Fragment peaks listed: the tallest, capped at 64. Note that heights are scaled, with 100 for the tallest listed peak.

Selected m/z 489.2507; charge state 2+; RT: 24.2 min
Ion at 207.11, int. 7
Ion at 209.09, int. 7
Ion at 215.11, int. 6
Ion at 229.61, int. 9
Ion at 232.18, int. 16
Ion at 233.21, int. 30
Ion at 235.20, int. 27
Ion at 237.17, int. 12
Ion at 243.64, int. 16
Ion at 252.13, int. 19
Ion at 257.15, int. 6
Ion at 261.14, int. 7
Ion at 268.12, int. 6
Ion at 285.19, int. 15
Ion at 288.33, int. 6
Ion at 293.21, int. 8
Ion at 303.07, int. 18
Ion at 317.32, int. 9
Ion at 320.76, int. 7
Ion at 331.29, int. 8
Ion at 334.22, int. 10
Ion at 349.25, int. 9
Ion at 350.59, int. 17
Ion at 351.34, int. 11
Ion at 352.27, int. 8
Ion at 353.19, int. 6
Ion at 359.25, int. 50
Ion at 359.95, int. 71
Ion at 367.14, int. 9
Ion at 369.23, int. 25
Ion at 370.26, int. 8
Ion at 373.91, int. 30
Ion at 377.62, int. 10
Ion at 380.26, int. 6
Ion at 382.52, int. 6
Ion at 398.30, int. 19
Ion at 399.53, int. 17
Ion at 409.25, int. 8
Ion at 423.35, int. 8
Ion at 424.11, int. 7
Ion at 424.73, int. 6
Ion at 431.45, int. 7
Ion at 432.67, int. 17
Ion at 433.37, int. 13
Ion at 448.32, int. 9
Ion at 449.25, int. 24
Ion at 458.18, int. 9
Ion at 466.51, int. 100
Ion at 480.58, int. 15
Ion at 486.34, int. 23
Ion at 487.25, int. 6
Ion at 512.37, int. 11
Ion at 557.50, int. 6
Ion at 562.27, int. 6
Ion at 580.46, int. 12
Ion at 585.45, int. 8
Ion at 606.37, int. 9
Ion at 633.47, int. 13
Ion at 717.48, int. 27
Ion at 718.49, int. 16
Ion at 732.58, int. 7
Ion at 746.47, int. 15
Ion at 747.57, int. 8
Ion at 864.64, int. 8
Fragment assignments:
- 232.18: y2 +VN
- 369.23: y3 +H
- 466.51: y4 +P
- 580.46: y5 +N
- 717.48: y6 +H
- 359.25: y6++
- 864.64: y7 +F
- 261.14: b2 +IF
- 398.30: b3 +H
- 512.37: b4 +N
- 746.47: b6 +PH
- 215.11: y2-NH3
- 449.25: y4-NH3
- 380.26: b3-H2O
- 233.21: a2
- 480.58: p-H2O++
- 718.49: y6 iso1
- 747.57: b6 iso1
Putative peptide: IFHNPHVN (99%)
Modifications: none | Elemental formula: C45H64N14O11 | Monoisotopic mass: 976.4879 Da | Error: -1.1 ppm | Explained intensity: 42% | Bonds covered: 6 of 7 | Observed mass: 976.487 Da | Specificity: one end was not made by the enzyme | Order not shown by the fragments: V7-N8

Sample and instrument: This sample is of Arabidopsis thaliana origin. Sample conditions: genotype: DCS4 overexpression (Flag tag); treatment: immunoprecipitation bait DCS4 (Flag tag). Digestion enzyme: trypsin. Spectra were acquired by HCD fragmentation; the instrument was Orbitrap Fusion. Fragment masses are of low resolution, good to about 0.5 m/z.